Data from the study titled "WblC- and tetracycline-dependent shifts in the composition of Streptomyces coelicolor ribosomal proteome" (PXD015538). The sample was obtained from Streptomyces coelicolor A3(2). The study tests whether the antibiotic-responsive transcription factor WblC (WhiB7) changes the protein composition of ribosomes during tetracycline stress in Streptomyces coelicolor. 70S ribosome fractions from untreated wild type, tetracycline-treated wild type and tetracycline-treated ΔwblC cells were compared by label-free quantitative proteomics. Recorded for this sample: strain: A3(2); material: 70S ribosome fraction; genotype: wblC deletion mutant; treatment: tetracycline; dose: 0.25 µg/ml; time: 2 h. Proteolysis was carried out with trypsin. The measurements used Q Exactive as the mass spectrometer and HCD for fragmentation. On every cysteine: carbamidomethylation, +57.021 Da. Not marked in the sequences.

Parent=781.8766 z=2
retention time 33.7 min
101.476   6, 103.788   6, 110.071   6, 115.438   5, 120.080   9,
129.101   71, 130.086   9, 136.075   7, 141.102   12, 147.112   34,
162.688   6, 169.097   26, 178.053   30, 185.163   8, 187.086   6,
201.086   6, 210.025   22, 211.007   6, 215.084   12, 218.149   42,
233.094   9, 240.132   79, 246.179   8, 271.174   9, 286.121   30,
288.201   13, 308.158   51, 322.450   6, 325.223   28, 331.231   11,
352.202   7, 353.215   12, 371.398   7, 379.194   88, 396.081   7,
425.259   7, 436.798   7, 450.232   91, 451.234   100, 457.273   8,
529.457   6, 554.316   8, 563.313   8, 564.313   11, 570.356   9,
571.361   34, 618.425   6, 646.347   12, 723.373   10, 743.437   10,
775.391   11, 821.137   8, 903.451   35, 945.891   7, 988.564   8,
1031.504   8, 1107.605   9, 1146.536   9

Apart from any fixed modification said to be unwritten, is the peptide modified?
No modification to report.

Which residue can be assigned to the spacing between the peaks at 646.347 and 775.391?
The gap equals 129.044 and corresponds to glutamate (E), which has a residue mass of 129.043.

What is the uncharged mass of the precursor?
The calculation (m/z − 1.00728) × 2 returns 1561.739 Da.

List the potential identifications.
MTALDQGAEGTAEIR
Confidence in the match: 99%
Lower-ranked matches: n/a

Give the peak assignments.
m/z 288.20: y2
m/z 646.35: y6
m/z 775.39: y7
m/z 903.45: y9
m/z 1031.50: y10
m/z 1146.54: y11
m/z 233.09: b2
m/z 271.17: y2-NH3
m/z 379.19: y7-H2O(2+)
m/z 215.08: b2-H2O
m/z 286.12: b3-H2O

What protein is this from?
Putative lipoprotein SCO4651 (SCO4651, P41109), residues 88 to 102.

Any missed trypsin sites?
No missed cleavages.